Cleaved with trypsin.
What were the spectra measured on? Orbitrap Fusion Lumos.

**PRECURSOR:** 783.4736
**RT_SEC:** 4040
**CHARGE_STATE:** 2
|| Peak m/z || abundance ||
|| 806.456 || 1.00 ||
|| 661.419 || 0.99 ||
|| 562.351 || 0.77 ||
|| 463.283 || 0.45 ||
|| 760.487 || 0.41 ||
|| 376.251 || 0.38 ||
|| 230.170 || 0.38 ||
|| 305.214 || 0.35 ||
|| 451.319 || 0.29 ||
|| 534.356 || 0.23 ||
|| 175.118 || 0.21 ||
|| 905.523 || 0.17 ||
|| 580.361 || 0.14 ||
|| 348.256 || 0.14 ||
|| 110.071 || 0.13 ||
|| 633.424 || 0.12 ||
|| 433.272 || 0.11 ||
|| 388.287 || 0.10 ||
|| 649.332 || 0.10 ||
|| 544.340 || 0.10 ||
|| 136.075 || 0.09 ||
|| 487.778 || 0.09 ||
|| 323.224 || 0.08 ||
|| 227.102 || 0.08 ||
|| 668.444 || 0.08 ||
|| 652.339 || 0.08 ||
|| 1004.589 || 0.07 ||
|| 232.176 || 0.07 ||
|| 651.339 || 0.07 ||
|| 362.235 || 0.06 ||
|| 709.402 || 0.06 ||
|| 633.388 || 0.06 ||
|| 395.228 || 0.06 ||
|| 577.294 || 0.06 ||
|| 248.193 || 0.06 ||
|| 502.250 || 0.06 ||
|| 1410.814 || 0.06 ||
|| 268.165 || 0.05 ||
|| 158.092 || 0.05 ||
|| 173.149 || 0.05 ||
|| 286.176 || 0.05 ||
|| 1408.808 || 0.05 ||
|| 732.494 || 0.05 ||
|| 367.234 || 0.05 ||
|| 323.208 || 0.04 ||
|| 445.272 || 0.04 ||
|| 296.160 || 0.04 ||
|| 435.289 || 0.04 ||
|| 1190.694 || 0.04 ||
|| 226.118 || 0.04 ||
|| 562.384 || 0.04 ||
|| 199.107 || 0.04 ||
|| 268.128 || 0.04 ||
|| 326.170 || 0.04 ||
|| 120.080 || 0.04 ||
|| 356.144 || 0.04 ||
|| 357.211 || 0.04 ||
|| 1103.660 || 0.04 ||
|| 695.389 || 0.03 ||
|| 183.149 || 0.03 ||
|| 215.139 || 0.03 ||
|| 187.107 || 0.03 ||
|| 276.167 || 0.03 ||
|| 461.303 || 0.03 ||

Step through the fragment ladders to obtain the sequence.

The precursor ion at m/z 783.4736 carries charge 2+, so its neutral mass is 1564.933 Da.

y series, read from the C-terminus, starting from water plus a proton (19.018):
y1 451.319: +432.301 = K(+304.21)
y2 580.361: +129.042 = E
y3 709.402: +129.041 = E
y4 806.456: +97.054 = P
y5 905.523: +99.067 = V
y6 1004.589: +99.066 = V
y7 1103.660: +99.071 = V
y8 1190.694: +87.034 = S
Taking the last y ion from MH+ leaves 375.25 = A with the terminal +304.21

Stepping through the b ions from the N-terminus, beginning from a proton (1.007):
b1 376.251: +375.244 = A with the terminal +304.21
b2 463.283: +87.032 = S
b3 562.351: +99.068 = V
b4 661.419: +99.068 = V
b5 760.487: +99.068 = V

Match: [TMTpro]-ASVVVPEEK[TMTpro], calculated mass 1564.932 Da.

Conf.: 0.99
Fragment ions: 451.319 y1; 580.361 y2; 709.402 y3; 806.456 y4; 905.523 y5; 1004.589 y6; 1103.660 y7; 1190.694 y8; 376.251 b1; 463.283 b2; 562.351 b3; 661.419 b4; 760.487 b5; 445.272 b2-18; 544.340 b3-18; 348.256 a1; 435.289 a2; 534.356 a3; 633.424 a4; 732.494 a5; 187.107 internal-SV; 199.107 internal-PE-28; 227.102 internal-PE; 268.165 internal-SVV-18; 286.176 internal-SVV; 326.170 internal-VPE; 356.144 internal-PEE; 305.214 cleaved tag